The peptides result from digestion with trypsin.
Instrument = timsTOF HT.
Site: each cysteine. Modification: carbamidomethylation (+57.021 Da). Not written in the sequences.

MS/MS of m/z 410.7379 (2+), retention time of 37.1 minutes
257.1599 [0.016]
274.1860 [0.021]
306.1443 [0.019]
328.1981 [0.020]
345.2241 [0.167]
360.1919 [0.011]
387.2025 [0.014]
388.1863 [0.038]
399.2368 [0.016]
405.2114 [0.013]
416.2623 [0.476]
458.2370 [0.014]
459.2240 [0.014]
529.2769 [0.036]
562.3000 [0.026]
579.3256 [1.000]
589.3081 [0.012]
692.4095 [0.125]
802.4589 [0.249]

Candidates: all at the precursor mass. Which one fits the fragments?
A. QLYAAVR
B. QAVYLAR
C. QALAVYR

Select A (QLYAAVR). b and y ions matched: 6 for A, 1 for B and 1 for C.

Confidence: 0.99
Assignments: y2-NH3 (257.1599); y2 (274.1860); internal YAA (306.1443); y3-NH3 (328.1981); y3 (345.2241); b3-H2O (387.2025); b3-NH3 (388.1863); y4-NH3 (399.2368); b3 (405.2114); y4 (416.2623); b4-H2O (458.2370); b4-NH3 (459.2240); b5-H2O (529.2769); y5-NH3 (562.3000); y5 (579.3256); y6 (692.4095)